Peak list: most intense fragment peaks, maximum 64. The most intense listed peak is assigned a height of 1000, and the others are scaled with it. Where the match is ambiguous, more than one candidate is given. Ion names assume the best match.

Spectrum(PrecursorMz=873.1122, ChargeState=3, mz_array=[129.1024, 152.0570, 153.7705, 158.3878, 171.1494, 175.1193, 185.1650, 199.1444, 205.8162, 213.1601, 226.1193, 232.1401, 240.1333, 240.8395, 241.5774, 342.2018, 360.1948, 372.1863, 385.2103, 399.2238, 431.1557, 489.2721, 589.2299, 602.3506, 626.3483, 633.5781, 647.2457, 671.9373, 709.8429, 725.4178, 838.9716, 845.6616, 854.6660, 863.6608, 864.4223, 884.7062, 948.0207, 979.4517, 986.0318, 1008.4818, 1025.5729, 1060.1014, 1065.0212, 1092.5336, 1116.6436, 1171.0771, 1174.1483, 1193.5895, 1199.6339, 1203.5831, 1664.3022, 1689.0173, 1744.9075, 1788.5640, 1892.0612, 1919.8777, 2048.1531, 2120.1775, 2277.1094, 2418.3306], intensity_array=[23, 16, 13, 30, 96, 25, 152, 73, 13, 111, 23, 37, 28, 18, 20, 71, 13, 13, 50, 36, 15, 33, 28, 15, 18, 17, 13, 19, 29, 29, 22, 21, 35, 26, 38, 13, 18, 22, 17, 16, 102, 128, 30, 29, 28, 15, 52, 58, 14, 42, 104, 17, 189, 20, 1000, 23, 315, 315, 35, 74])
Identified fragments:
a2	185.1650
b2	213.1601
b3	342.2018
y11	1193.5895
y8	864.4223
y2	232.1401
b4	489.2721
y19²⁺	1065.0212
y10	1092.5336
y13²⁺	709.8429
y1	175.1193
y9	979.4517
y18²⁺	1008.4818
b5	602.3506
b10	1199.6339
Top hit: IVEFIEKPDQPQTLDSDIM[Oxidation]AVGR (99%)
Modified residues: oxidation on M19; Error: +1.6 ppm; Share of listed intensity explained: 17%; Bonds covered: 11 of 22; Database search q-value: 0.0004; Protein: UTP--glucose-1-phosphate uridylyltransferase (galF, P0AAB7); Position in protein: 192-214

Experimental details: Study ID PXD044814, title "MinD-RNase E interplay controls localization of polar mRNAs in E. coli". Species of origin: Escherichia coli. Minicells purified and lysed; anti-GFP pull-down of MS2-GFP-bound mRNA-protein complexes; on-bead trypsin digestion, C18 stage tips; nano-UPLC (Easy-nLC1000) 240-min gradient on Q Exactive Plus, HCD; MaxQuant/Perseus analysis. Cleavage enzyme: trypsin. Acquired on Q Exactive Plus. These are deconvoluted peaks, so an ion of higher charge, the precursor included, can appear at its 1+ m/z.